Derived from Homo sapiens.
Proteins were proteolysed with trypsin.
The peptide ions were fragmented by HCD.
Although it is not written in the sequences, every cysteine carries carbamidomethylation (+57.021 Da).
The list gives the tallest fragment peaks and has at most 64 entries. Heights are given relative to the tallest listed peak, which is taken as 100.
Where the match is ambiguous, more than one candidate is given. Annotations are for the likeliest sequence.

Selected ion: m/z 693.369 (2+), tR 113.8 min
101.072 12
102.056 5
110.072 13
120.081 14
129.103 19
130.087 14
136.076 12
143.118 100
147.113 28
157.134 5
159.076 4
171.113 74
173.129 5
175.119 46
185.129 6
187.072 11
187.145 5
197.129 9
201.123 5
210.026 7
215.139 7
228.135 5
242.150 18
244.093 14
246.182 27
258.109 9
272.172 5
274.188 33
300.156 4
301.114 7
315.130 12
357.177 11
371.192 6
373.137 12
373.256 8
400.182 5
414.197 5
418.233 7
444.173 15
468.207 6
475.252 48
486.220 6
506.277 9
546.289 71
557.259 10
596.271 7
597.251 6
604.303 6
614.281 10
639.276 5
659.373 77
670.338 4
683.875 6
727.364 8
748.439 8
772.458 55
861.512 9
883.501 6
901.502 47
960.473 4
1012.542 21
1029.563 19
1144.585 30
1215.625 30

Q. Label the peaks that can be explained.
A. 101.072 immonium Q | 102.056 immonium E | 129.103 y1-H2O | 130.087 y1-NH3 | 143.118 a2 | 147.113 y1 | 157.134 internal-IA-CO | 159.076 internal-AD-CO | 171.113 b2 | 185.129 internal-IA | 187.072 internal-AD | 242.150 b3 | 244.093 internal-DQ | 246.182 y2 | 258.109 internal-QE | 300.156 internal-IAD | 301.114 internal-AGGD | 315.130 internal-ADQ | 357.177 b4 | 371.192 internal-QEI | 373.137 internal-DQE | 418.233 y4 | 444.173 internal-ADQE | 468.207 b5-NH3 | 475.252 y5 | 486.220 internal-DQEI | 506.277 y10-H2O^2+ | 546.289 y6 | 596.271 b6-H2O | 597.251 b6-NH3 | 614.281 b6 | 659.373 y7 | 727.364 b7 | 772.458 y8 | 901.502 y9 | 1012.542 y10-NH3 | 1029.563 y10 | 1144.585 y11 | 1215.625 y12

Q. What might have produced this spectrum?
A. GIADQEIIAGGDVK
Probability correct: 99%

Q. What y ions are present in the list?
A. y1, y2, y4, y5, y6, y7, y8, y9, y10, y11 and y12.

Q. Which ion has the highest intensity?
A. m/z 143.118 is labelled a2, which refers to the first 2 residues (GI), charge 1+, minus CO.